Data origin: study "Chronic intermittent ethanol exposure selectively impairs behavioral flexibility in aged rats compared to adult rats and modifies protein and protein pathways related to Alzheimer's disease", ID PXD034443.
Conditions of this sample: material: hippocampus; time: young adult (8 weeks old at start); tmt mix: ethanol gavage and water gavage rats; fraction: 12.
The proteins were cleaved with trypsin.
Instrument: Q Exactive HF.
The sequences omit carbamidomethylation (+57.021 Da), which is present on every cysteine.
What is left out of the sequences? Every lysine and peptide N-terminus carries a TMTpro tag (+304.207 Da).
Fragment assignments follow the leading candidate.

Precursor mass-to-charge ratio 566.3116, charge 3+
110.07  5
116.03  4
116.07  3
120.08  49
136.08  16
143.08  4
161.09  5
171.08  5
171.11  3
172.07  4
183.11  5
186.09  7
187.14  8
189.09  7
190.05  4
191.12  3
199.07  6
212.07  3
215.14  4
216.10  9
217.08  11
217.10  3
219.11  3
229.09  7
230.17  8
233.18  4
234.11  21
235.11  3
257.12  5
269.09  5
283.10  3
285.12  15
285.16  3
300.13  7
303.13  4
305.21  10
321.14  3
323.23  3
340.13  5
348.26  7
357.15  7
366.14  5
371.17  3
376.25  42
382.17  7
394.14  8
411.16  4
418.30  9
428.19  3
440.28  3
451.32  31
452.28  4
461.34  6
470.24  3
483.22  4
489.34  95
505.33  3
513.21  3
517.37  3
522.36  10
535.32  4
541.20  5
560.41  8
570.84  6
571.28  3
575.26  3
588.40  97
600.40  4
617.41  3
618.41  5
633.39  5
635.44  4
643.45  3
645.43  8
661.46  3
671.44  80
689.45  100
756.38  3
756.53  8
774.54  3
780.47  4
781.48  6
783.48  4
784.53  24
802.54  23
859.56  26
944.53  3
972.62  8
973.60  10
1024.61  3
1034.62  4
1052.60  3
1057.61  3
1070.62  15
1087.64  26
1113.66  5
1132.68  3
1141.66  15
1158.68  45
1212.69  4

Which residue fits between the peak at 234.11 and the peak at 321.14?
The residue matching the gap of 87.03 is serine (S), residue mass 87.03.

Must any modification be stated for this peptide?
No, none.

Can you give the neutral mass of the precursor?
That works out to 1695.913 Da: (m/z − 1.00728) × 3.

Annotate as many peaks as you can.
y2+ +TN (234.11), y3+ +S (321.14), b1+ +A (376.25), b2+ +L (489.34), b3+ +V (588.40), b4+ +T (689.45), b5+ +L (802.54), b6+ +G (859.56), b7+ +N (973.60), b8+ +N (1087.64), b9+ +A (1158.68), y1-NH3+ (116.03), y2-H2O+ (216.10), y2-NH3+ (217.08), y3-H2O+ (303.13), b4-H2O+ (671.44), b5-H2O+ (784.53), b8-NH3+ (1070.62), b9-NH3+ (1141.66), b10-NH3+ (1212.69), a1+ (348.26), a2+ (461.34), a3+ (560.41), a4+ (661.46), a5+ (774.54), int. AA (143.08), int. ST-CO (161.09), int. ST-H2O (171.08), int. LG (171.11), int. GN (172.07), int. NA (186.09), int. TL-CO (187.14), int. ST (189.09), int. AF-CO (191.12), int. TL (215.14), int. FS-H2O (217.10), int. AF (219.11), int. NN (229.09), int. FS (235.11), int. NAA (257.12), int. LGN (285.16), int. NNA (300.13), int. GNNA (357.15), int. NNAA (371.17), immonium F (120.08), cleaved tag (305.21)

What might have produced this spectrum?
ALVTLGNNAAFSTN (confident)

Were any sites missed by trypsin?
The peptide contains none.

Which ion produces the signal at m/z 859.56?
What appears at m/z 859.56 is b6+, namely the first 6 residues (ALVTLG), charge 1+.

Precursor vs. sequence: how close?
A theoretical m/z of 566.3112 puts the error at +0.8 ppm.

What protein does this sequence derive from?
Armadillo repeat-containing protein 10 (Armc10, B1WBW4), residues 80 to 93 (other genes whose proteins hold it: 1).